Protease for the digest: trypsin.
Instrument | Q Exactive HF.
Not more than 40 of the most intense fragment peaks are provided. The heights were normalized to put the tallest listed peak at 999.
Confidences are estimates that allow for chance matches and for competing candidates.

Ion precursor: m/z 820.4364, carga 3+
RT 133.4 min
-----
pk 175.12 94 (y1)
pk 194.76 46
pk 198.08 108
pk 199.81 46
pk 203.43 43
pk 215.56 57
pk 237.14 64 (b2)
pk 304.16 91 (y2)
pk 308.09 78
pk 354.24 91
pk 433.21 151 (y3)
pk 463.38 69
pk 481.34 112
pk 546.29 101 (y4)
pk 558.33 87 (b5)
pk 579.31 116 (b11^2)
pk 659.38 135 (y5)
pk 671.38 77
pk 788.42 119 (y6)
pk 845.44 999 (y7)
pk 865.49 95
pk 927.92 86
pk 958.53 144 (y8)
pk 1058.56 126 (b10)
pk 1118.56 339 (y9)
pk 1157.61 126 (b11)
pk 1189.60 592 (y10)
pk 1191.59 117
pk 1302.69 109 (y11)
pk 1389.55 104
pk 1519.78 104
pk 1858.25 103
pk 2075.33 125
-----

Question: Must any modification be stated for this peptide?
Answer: Yes. Modification list: carbamidomethylation on C14.

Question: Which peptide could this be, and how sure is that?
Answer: VHHALESGLNVIAC(cam)IGELLEER
Reliability: 0.99

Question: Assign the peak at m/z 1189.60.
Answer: Ion y10 is the peak at m/z 1189.60: the last 10 residues (ACIGELLEER), charge 1+.

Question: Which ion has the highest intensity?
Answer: The identity of the m/z 845.44 peak is y7: the last 7 residues (GELLEER), charge 1+.